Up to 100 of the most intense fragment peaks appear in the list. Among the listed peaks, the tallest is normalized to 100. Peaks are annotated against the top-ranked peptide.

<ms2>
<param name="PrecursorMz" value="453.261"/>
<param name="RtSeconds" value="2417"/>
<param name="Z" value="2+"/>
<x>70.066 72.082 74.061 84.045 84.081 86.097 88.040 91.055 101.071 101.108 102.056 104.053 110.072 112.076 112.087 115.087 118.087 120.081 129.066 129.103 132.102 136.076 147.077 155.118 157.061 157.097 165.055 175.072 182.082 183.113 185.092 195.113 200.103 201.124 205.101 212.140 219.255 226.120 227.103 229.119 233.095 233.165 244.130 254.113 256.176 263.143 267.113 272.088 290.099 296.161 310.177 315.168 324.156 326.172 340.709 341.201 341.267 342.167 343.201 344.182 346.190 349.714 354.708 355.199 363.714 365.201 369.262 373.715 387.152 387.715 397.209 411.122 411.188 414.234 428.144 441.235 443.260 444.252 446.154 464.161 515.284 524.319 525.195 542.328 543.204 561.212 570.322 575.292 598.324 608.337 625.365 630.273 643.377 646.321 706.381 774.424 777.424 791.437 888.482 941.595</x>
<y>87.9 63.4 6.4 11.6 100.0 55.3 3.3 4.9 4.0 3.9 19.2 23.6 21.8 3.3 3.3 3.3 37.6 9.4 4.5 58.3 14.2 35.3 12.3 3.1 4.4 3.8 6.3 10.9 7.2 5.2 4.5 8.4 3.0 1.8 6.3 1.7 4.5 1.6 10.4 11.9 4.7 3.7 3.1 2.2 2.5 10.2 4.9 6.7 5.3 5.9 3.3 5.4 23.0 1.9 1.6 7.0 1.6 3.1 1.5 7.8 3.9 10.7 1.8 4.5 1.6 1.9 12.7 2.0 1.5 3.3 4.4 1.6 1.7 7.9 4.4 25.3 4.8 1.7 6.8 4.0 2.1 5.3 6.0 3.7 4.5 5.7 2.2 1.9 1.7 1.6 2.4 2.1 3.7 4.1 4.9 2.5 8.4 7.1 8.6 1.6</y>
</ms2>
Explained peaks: 132.10 y1 +L; 263.14 y2 +M; 706.38 y6; 777.42 y7 +A; 315.17 b3 +KAD; 443.26 b4 +K; 542.33 b5 +V; 643.38 b6 +T; 774.42 b7 +M; 387.72 b7++; 183.11 b2-NH3; 524.32 b5-H2O; 625.37 b6-H2O; 101.11 a1; 444.25 parent-H2O++; 414.23 int. ADKV; 72.08 imm(V); 74.06 imm(T); 84.08 imm(K-NH3); 86.10 imm(L/I); 88.04 imm(D); 104.05 imm(M)
Call: KADKVTML
Estimated confidence: almost certain
Mods: none
Calculated mass: 904.5052 Da
Share of listed intensity explained: 35%
Backbone bonds with an ion: 7 of 7
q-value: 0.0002
Protein match: Eukaryotic translation initiation factor 2A (EIF2A, Q9BY44)
Residues: 220-227
Taxon: Homo sapiens
Order not fixed by the main ion series: none

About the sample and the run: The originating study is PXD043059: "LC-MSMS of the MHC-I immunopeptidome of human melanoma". In terms of species, the sample is from Homo sapiens. Recorded for this sample: extract: MHC class I immunoprecipitated peptides. Prep note: protease digestion skipped. The peptides were measured on orbitrap.